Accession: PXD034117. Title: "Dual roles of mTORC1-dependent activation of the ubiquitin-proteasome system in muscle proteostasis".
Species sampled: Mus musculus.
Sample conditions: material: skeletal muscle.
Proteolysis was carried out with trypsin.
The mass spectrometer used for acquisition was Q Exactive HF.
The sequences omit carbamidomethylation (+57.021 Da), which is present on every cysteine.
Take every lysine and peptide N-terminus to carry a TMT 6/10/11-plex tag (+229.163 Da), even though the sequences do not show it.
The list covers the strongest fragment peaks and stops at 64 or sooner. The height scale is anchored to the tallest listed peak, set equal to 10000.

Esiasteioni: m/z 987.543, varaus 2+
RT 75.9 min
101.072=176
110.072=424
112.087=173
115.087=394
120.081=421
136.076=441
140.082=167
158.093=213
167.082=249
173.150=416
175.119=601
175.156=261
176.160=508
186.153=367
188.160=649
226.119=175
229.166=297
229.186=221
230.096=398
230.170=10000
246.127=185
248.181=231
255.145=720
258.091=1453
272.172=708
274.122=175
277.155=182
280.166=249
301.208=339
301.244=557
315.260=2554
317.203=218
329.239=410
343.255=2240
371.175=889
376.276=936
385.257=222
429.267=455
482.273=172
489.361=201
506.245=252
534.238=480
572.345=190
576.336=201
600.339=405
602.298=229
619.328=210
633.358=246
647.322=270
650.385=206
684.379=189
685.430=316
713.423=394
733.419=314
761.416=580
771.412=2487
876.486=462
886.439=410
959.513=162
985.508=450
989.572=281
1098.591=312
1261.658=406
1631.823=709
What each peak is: 112.087: imm(R-NH3), 136.076: imm(Y), 158.093: y1-NH3+, 175.119: y1+, 230.170: tag ion, 255.145: y2-NH3+, 272.172: y2+, 315.260: a1+, 343.255: b1+, 371.175: int(PCI), 385.257: y3+, 482.273: y4-NH3+, 534.238: int(PCIY), 572.345: a3+, 600.339: b3+, 647.322: int(PCIYL), 684.379: y7+, 685.430: a4+, 713.423: b4+, 771.412: y8+, 876.486: b5+, 886.439: y9+, 985.508: y10+, 989.572: b6+, 1098.591: y11+, 1261.658: y12+, 1631.823: y15+
Candidates, best first: {"LPCIYLVDSGGANLPR": 0.99}
Elemental formula: C85[13C]4H145N22[15N]O25S | Share of listed intensity explained: 67% | Backbone bonds with an ion: 11 of 15